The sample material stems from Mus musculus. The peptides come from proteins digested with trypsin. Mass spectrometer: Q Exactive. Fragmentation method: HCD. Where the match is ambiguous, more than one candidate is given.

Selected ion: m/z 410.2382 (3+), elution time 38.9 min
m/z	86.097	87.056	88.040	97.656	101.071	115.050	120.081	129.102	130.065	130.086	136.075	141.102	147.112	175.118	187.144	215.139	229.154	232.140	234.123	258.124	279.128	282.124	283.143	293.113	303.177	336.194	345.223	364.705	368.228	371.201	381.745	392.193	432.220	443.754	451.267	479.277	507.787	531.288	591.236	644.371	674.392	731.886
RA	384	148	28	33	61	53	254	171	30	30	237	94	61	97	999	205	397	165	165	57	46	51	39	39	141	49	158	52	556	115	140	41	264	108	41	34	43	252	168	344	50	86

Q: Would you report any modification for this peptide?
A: Yes, it is modified: a diglycine remnant of ubiquitin on K5.

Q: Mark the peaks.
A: 175.12: y1; 303.18: y2; 432.22: y3; 531.29: y4; 644.37: y5; 443.75: y6++; 507.79: y8++; 215.14: b2; 187.14: a2; 371.20: int AGK(gg); 86.10: immonium L/I; 101.07: immonium Q

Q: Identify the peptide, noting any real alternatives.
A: TLAGK(gg)LVEQR
Conf.: secure, 99%

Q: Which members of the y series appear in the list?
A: y1, y2, y3, y4, y5, y6 and y8.

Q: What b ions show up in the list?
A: b2.

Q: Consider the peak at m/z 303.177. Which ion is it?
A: The ion y2 gives the peak at m/z 303.177; it corresponds to the last 2 residues (QR), charge 1+.

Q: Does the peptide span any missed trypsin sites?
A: No, none.